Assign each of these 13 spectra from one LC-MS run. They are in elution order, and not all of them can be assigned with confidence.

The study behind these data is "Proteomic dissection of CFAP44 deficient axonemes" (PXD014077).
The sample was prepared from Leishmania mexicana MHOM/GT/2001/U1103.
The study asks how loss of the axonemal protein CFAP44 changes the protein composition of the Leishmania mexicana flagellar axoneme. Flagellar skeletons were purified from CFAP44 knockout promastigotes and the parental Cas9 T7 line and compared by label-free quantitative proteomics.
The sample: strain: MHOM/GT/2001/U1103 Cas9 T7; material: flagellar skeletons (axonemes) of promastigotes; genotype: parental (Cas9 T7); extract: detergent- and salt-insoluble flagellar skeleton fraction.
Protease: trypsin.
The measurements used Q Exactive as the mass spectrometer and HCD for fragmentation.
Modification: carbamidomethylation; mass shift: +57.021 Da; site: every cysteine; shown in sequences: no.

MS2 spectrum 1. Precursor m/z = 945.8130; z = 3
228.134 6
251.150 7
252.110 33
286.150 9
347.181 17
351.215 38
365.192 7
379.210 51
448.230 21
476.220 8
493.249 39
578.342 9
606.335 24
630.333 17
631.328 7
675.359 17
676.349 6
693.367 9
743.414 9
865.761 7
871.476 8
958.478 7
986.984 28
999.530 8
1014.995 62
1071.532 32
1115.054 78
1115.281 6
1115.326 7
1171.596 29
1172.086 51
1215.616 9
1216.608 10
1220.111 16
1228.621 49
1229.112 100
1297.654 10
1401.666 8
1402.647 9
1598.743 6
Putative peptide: AGIHNLSIGGGGVSGRGESEQQLAQQQR with an M+1 precursor
Match confidence: 0.90
PTMs: none
Chemical formula: C115H192N42O42
Organism: Leishmania mexicana
Residues whose order the peaks leave open: A1-H4, G9-R16, G17-E18, S19-E20, A24-R28
Matched peaks:
y5	630.33
y6 +L	743.41
y7 +Q	871.48
y8 +Q	999.53
y10 +SE	1215.62
y12 +GE	1401.67
y20^2	1015.00
y21^2 +I	1071.53
y22^2 +S	1115.05
y23^2 +L	1171.60
y24^2 +N	1228.62
b4	379.21
b5 +N	493.25
b6 +L	606.34
b7 +S	693.37
b7^2	347.18
y2-17	286.15
y24-17^2	1220.11
b5-17	476.22
b7-18	675.36
b7-17	676.35
a4	351.22
a6	578.34
internal NL	228.13
internal IH	251.15
internal HN	252.11
internal IHN	365.19
y24^2+i	1229.11

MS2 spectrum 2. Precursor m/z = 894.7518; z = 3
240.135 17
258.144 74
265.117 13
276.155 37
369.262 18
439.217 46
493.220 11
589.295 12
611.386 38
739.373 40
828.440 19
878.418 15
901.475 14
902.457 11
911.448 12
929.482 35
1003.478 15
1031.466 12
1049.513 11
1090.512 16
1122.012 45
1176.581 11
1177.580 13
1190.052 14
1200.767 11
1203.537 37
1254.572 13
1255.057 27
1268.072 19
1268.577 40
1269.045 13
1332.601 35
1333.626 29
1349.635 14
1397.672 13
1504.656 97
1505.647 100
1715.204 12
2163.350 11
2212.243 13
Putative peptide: VLRLECGTCGGEGDAGPREVEYEK with an M+1 precursor
Match confidence: 0.90
PTMs: only the fixed ones
Chemical formula: C110H177N33O41S2
Organism: Leishmania mexicana
Residues whose order the peaks leave open: V1-R3, L4-E5, C6-G7, C9-G11, G13-D14, A15-G16, P17-E21
Matched peaks:
y2 +EK	276.16
y3 +Y	439.22
y8	1049.51
y10 +AG	1177.58
y10^2	589.30
y12 +GD	1349.64
b3 +VLR	369.26
b5 +LE	611.39
b7 +CG	828.44
b8 +T	929.48
b11 +CGG	1203.54
b12 +E	1332.60
b14 +GD	1504.66
b21^2	1122.01
b23^2 +YE	1268.07
y2-18	258.14
b23^2+i	1268.58
b14+i	1505.65

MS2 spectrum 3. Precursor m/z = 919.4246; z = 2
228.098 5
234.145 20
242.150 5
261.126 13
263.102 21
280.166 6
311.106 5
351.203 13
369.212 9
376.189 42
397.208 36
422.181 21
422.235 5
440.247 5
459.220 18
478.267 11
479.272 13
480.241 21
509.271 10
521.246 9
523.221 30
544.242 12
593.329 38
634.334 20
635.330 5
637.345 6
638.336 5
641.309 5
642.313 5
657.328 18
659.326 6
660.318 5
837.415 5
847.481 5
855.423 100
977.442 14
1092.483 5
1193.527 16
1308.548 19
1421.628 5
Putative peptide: AVASSLDTDNNDLVCSR with an M+1 precursor
Match confidence: 0.99
PTMs: only the fixed ones
Chemical formula: C72H121N23O31S
Organism: Leishmania mexicana
Residues whose order the peaks leave open: A1-A3, N10-D12, C15-R17
Matched peaks:
y3 +CSR	422.18
y4 +V	521.25
y5 +L	634.33
y8 +NND	977.44
y9 +D	1092.48
y10 +T	1193.53
y11 +D	1308.55
y12 +L	1421.63
b3 +AVA	242.15

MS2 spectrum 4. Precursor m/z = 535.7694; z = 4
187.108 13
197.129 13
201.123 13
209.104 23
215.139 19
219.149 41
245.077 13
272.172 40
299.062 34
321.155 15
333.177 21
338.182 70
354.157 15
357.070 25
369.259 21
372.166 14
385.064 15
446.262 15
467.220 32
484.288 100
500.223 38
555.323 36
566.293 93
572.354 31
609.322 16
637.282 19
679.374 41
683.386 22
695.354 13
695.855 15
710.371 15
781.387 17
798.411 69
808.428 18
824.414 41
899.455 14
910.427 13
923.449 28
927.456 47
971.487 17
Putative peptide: HAYQHLLTSLEEEQRER with an M+1 precursor
Match confidence: 0.70
Matched peaks:
y11^2	695.35
b2 +HA	209.10
b3 +Y	372.17
b4 +Q	500.22
b5 +H	637.28
b3-18	354.16
y11^2+i	695.86

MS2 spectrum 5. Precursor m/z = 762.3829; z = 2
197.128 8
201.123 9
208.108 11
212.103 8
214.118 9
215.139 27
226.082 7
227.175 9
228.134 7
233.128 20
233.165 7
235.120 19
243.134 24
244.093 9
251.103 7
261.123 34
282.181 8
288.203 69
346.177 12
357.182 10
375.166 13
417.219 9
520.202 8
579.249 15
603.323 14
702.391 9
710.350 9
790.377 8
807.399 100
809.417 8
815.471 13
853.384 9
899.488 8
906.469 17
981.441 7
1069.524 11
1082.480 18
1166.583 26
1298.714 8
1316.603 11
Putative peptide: LENPYVPSGYDLR with an M+1 precursor
Match confidence: 0.99
PTMs: none
Chemical formula: C69H103N17O22
Organism: Leishmania mexicana
Residues whose order the peaks leave open: L1-E2, S8-D11, L12-R13
Matched peaks:
y2 +LR	288.20
y6	710.35
y7 +P	807.40
y8 +V	906.47
y9 +Y	1069.52
y10 +P	1166.58
b2 +LE	243.13
y7-17	790.38
a2	215.14
internal VP	197.13
internal NP	212.10
internal EN-18	226.08
internal PY-28	233.13
internal EN	244.09
internal PY	261.12
internal NPY	375.17
internal PSGYD	520.20

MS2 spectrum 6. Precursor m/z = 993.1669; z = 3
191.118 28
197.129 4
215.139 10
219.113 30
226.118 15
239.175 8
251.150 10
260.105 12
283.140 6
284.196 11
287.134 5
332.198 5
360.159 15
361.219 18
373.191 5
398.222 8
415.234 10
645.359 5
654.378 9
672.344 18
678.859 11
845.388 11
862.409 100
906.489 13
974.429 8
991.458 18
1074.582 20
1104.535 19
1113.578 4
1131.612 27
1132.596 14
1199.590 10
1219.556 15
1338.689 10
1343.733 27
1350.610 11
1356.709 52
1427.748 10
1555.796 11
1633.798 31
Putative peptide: AFLTCTNALAMNLGAAPQGPAGTGKTESVK with an M+1 precursor
Match confidence: 0.40
Other contenders: AFLTCTN[Deamidated]ALAMNLGAAPQGPAGTGKTESVK, 0.30; AFLTCTNALAMN[Deamidated]LGAAPQGPAGTGKTESVK, 0.20
Organism: Leishmania mexicana
Matched peaks (top candidate):
y9	906.49
y11 +PA	1074.58
y12 +G	1131.61
y14 +PQ	1356.71
y14^2	678.86
y15 +A	1427.75
y17 +GA	1555.80
b2 +AF	219.11
b3 +L	332.20
y12-18	1113.58
y14-18	1338.69
b4-18	415.23
a2	191.12
internal GPA	226.12
internal PQG	283.14
internal TNA	287.13

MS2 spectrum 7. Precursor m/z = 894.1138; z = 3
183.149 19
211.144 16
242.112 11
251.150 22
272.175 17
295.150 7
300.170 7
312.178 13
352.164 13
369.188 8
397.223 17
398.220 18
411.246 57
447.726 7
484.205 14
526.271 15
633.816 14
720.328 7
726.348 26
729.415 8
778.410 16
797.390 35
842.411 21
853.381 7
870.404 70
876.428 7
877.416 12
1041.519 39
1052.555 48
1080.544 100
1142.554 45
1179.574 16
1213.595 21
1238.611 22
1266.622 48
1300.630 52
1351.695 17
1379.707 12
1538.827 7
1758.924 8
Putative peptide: GNLNDRAEPIWISATFPAAEDVHR with an M+1 precursor
Match confidence: 0.99
PTMs: none
Chemical formula: C118H179N35O37
Organism: Leishmania mexicana
Residues whose order the peaks leave open: G1-E8, P9-I10, A19-E20, H23-R24
Matched peaks:
y2 +HR	312.18
y3 +V	411.25
y4 +D	526.27
y6 +AE	726.35
y7 +A	797.39
y8^2 +P	447.73
y9 +F	1041.52
y10 +T	1142.55
y11 +A	1213.60
y12 +S	1300.63
b8	870.40
b10 +PI	1080.54
b11 +W	1266.62
b11^2	633.82
b12 +I	1379.71
y2-17	295.15
y8-18	876.43
y8-17	877.42
b8-17	853.38
a8	842.41
a10	1052.56
internal PI-28	183.15
internal PI	211.14
internal IW-28	272.18
internal IW	300.17
internal DVH	352.16
internal PIW	397.22
internal PAAED	484.21

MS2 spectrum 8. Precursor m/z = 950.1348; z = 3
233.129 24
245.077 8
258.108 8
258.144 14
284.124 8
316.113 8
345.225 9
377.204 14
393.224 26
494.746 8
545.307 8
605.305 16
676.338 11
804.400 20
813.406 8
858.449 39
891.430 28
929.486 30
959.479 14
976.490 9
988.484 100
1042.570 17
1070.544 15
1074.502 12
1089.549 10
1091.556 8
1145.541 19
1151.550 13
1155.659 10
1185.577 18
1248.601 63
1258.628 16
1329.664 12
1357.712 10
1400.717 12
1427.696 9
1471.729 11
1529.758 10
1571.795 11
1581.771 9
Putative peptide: EDALKRELDDLEATPYPSGAAPDAFR with an M+1 precursor
Match confidence: 0.99
PTMs: none
Chemical formula: C124H191N33O44
Organism: Leishmania mexicana
Residues whose order the peaks leave open: E1-D2, L4-D9, L11-E12, A13-T14, G19-A20, P22-D23, A24-R26
Matched peaks:
y3 +AFR	393.22
y5 +PD	605.31
y6 +A	676.34
y8 +GA	804.40
y9 +S	891.43
y10 +P	988.48
y10^2	494.75
y11 +Y	1151.55
y12 +P	1248.60
b2 +ED	245.08
b3 +A	316.11
b9	1070.54
b10 +D	1185.58
b12 +LE	1427.70
b14-18	1581.77
internal APD	284.12

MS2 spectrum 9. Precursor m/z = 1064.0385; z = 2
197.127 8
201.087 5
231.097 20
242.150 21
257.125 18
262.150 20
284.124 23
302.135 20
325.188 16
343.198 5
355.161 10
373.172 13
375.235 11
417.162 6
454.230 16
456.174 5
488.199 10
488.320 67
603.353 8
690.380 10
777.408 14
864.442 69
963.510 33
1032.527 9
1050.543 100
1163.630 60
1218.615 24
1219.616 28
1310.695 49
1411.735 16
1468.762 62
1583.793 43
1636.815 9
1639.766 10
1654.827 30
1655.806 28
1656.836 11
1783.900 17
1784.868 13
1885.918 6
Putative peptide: AVATEADGTFLSVSSSDLLSR with an M+1 precursor
Match confidence: 0.99
PTMs: none
Chemical formula: C90H148N24O35
Organism: Leishmania mexicana
Residues whose order the peaks leave open: A1-A3, S16-D17, S20-R21
Matched peaks:
y2 +SR	262.15
y3 +L	375.24
y4 +L	488.32
y6 +SD	690.38
y7 +S	777.41
y8 +S	864.44
y9 +V	963.51
y10 +S	1050.54
y11 +L	1163.63
y12 +F	1310.70
y13 +T	1411.74
y14 +G	1468.76
y15 +D	1583.79
y16 +A	1654.83
b3 +AVA	242.15
b4 +T	343.20
y10-18	1032.53
y16-18	1636.82
b4-18	325.19
b5-18	454.23
internal EA	201.09
internal TE	231.10
internal ATE-18	284.12
internal ATE	302.14
internal ATEA	373.17
internal TEAD	417.16

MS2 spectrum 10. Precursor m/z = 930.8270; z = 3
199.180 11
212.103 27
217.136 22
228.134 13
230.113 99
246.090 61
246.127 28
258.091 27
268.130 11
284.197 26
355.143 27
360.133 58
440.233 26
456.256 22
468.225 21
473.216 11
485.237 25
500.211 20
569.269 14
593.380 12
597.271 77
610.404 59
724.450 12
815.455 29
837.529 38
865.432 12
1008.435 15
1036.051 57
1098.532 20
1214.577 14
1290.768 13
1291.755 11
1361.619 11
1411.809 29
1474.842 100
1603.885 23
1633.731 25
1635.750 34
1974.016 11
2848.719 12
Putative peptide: SAAIQTFPPCIEPSPLQDLNPPLRK with an M+1 precursor
Match confidence: 0.85
PTMs: only the fixed ones
Chemical formula: C125H201N33O37S
Organism: Leishmania mexicana
Residues whose order the peaks leave open: S1-A3, I4-F7, P8-I11, P13-S14, P15-D18, P21-K25
Matched peaks:
y5	610.40
y6 +N	724.45
y7 +L	837.53
y11	1290.77
y13 +PS	1474.84
y14 +E	1603.89
y18^2	1036.05
b3 +SAA	230.11
y5-17	593.38
b3-18	212.10
internal PPC	355.14
internal PPCI	468.23
internal PPCIE	597.27

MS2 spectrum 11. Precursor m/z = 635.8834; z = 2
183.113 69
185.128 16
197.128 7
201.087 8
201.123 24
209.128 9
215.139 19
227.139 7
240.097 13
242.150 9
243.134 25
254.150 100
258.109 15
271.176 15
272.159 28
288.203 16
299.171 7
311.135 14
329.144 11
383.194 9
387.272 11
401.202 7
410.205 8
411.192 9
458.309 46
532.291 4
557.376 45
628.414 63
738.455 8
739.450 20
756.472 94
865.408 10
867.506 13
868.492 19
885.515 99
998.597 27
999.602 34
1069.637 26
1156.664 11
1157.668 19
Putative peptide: LSALEQAVAVLR with an M+1 precursor
Match confidence: 0.99
PTMs: none
Chemical formula: C56H100N16O17
Organism: Leishmania mexicana
Residues whose order the peaks leave open: L11-R12
Matched peaks:
y2 +LR	288.20
y3 +V	387.27
y4 +A	458.31
y5 +V	557.38
y6 +A	628.41
y7 +Q	756.47
y8 +E	885.52
y9 +L	998.60
y10 +A	1069.64
y11 +S	1156.66
b2 +LS	201.12
b3 +A	272.16
y2-17	271.18
y7-17	739.45
y8-18	867.51
y8-17	868.49
b2-18	183.11
b3-18	254.15
internal AL	185.13
internal LE-28	215.14
internal EQ-18	240.10
internal AVA	242.15
internal LE	243.13
internal EQ	258.11
internal QAV	299.17
internal EQA-18	311.14
internal EQA	329.14
internal SALE	401.20
y9+i	999.60
y11+i	1157.67

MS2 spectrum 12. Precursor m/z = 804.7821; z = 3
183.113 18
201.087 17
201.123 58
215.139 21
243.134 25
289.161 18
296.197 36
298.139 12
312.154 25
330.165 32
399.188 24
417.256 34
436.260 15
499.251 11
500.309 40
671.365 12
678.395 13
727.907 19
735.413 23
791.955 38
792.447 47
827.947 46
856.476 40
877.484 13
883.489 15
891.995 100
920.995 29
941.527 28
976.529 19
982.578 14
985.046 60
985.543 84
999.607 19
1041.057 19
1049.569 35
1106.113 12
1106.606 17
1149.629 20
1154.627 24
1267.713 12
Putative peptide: ISLESVAELNALGDALRLENRK with an M+1 precursor
Match confidence: 0.99
PTMs: none
Chemical formula: C103H179N31O35
Organism: Leishmania mexicana
Residues whose order the peaks leave open: A11-D14, A15-E19, N20-K22
Matched peaks:
y3 +NRK	417.26
y8	999.61
y8^2	500.31
y12^2	678.40
y13^2 +N	735.41
y14^2 +L	791.96
y15^2 +E	856.48
y16^2 +A	892.00
y17^2 +V	941.53
y18^2 +S	985.05
y19^2 +E	1049.57
y20^2 +L	1106.11
y21^2 +S	1149.63
b2 +IS	201.12
y8-17	982.58
y10-17	1154.63
y11-17	1267.71
y16-17^2	883.49
y18-17^2	976.53
y19-17^2	1041.06
b2-18	183.11
b3-18	296.20
internal AE	201.09
internal LE-28	215.14
internal LE	243.13
internal SLE-18	312.15
internal SLE	330.17
y18^2+i	985.54
y20^2+i	1106.61

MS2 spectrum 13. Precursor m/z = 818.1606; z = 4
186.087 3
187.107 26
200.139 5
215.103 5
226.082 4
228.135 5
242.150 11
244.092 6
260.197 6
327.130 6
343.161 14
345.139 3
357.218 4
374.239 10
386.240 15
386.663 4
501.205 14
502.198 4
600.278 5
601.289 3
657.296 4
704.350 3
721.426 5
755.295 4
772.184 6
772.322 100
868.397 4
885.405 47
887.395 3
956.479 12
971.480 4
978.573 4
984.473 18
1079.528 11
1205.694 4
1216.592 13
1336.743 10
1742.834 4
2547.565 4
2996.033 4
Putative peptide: NRDDVGDLVNETLQLLEQHGGEDAYINIK with an M+1 precursor
Match confidence: 0.85
PTMs: none
Chemical formula: C139H222N40O51
Organism: Leishmania mexicana
Residues whose order the peaks leave open: N1-D4, N10-Q18, G20-D23, A24-I26, I28-K29
Matched peaks:
y2 +IK	260.20
y3 +N	374.24
y6 +AYI	721.43
y10	1079.53
y11 +H	1216.59
b4	501.21
b5 +V	600.28
b6 +G	657.30
b7 +D	772.32
b7^2	386.66
b8 +L	885.41
b9 +V	984.47
y3-17	357.22
b7-17	755.30
a9	956.48
internal DV-28	187.11
internal IN-28	200.14
internal DV	215.10
internal NE-18	226.08
internal IN	228.14
internal LQ	242.15
internal NE	244.09
internal NET-18	327.13
internal VNE	343.16
internal NET	345.14